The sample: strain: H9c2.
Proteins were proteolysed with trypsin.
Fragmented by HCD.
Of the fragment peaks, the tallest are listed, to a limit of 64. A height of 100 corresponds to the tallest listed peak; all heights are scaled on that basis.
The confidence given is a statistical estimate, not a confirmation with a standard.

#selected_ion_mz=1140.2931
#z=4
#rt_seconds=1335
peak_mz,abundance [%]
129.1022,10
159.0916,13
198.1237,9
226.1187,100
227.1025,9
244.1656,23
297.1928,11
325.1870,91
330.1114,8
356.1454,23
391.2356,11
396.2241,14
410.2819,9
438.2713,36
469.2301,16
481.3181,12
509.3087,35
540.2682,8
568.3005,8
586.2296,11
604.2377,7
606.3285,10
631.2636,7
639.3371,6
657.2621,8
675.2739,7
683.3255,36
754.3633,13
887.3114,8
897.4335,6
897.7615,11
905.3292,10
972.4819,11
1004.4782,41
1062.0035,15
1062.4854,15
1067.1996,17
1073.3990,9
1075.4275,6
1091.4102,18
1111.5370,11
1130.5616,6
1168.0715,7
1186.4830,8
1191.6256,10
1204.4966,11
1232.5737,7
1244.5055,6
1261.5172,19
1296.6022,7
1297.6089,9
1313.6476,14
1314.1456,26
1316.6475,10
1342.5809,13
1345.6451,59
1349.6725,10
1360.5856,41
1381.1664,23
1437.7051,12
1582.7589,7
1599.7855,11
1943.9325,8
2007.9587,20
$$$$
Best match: EAM[Oxidation]QQADDWLGVPQVIAPEEIVDPNVDEHSVM[Oxidation]TYLSQFPK
Match confidence: confident, 99%
Monoisotopic mass: 4557.1356 Da; Matched intensity: 85%; Backbone bonds with an ion: 21 of 39; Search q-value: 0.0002; Precursor neutral mass: 4557.143 Da; Order taken from the database: E1-Q5, P13-V15, P18-E19, P24-D27, E28-H29, S30-V31, M32-L35, S36-Q37, P39-K40
Ions assigned:
226.12 → int(PQ)
325.19 → int(VPQ)
1345.65 → y23(2+)
1004.48 → y17(2+)
1360.59 → b12
683.33 → int(PEEIVD)
438.27 → int(PQVI)
509.31 → int(PQVIA)
1314.15 → y23-CH4SO(2+) M+1
356.15 → int(PEE)
1381.17 → y24(2+)
244.17 → y2
2007.96 → y17
1261.52 → b11
1091.41 → b9
469.23 → int(PEEI)
1062.00 → y18(2+)
1313.65 → y23-CH4SO(2+)
159.09 → imm. W
1342.58 → b12-H2O
1437.71 → y25(2+)
897.76 → y23(3+) M+1
1204.50 → b10
391.24 → y3
1111.54 → y19(2+)
972.48 → y17-CH4SO(2+)
1599.79 → y28(2+)
586.23 → b5-H2O
905.33 → b8
129.10 → y1-H2O
606.33 → y5
1316.65 → y11
198.12 → int(PQ-CO)
1073.40 → b9-H2O
227.10 → int(PE)
568.30 → int(PEEIV)
657.26 → b6-H2O
887.31 → b8-H2O
330.11 → b3-H2O
1186.48 → b10-H2O
1232.57 → y21(2+)
604.24 → b5
1582.76 → y13
675.27 → b6
1168.07 → y20(2+)
1130.56 → y9
1244.51 → b11-NH3
897.43 → y23(3+)